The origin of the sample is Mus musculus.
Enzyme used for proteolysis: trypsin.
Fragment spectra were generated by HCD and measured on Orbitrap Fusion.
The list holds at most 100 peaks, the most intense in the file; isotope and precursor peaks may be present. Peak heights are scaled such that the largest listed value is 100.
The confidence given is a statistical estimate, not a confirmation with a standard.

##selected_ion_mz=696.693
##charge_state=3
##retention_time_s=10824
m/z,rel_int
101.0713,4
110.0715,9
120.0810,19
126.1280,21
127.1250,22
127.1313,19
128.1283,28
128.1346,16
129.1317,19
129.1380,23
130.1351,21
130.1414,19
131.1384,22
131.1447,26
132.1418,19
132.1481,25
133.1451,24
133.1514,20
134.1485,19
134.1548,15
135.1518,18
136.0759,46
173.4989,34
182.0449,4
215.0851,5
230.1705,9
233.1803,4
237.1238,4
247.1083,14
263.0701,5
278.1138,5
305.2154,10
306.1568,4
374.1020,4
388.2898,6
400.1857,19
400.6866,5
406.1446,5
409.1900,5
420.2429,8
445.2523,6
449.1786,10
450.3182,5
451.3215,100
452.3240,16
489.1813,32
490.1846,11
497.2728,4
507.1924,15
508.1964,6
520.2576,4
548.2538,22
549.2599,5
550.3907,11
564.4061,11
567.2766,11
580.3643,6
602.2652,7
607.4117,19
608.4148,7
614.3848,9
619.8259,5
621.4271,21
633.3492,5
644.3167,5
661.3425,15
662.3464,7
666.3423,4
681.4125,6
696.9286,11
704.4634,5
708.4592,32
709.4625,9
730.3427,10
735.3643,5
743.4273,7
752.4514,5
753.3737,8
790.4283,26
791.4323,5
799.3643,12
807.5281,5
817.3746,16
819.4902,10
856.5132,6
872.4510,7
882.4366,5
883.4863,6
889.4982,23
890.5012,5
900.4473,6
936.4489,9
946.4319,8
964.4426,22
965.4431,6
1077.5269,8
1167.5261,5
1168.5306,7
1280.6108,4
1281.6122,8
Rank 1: (+304.21)-DM(+15.99)YSFLQDM(+15.99)GLK(+304.21) (confidence 99%)
PTMs: a TMTpro tag on the N-terminus, oxidation on M2, oxidation on M9 and a TMTpro tag on K12 | Chemical formula: C80[13C]14H148N16[15N]4O28S2 | Calculated monoisotopic mass: 2087.0564 Da | Intensity explained: 59% | Source protein: Alpha-2-macroglobulin (A2M, Q7SIH1) | Protein positions: 667-678 | Order not fixed by the main ion series: D8-M9
Annotated peaks:
- 451.3215: y1
- 564.4061: y2
- 621.4271: y3
- 883.4863: y5
- 420.2429: b1
- 567.2766: b2
- 730.3427: b3
- 817.3746: b4
- 964.4426: b5
- 1077.5269: b6
- 704.4634: y4-CH4SO
- 819.4902: y5-CH4SO
- 497.2728: y6-H2O++
- 666.3423: b3-CH4SO
- 753.3737: b4-CH4SO
- 799.3643: b4-H2O
- 900.4473: b5-CH4SO
- 946.4319: b5-H2O
- 936.4489: a5
- 101.0713: immonium Q
- 120.0810: immonium F
- 136.0759: immonium Y
- 305.2154: tag ion
- 126.1280: tag reporter
- 127.1250: tag reporter
- 127.1313: tag reporter
- 128.1283: tag reporter
- 128.1346: tag reporter
- 129.1317: tag reporter
- 129.1380: tag reporter
- 130.1351: tag reporter
- 130.1414: tag reporter
- 131.1384: tag reporter
- 131.1447: tag reporter
- 132.1418: tag reporter
- 132.1481: tag reporter
- 133.1451: tag reporter
- 133.1514: tag reporter
- 134.1485: tag reporter
- 134.1548: tag reporter
- 135.1518: tag reporter
- 452.3240: y1 M+1
- 965.4431: b5 M+1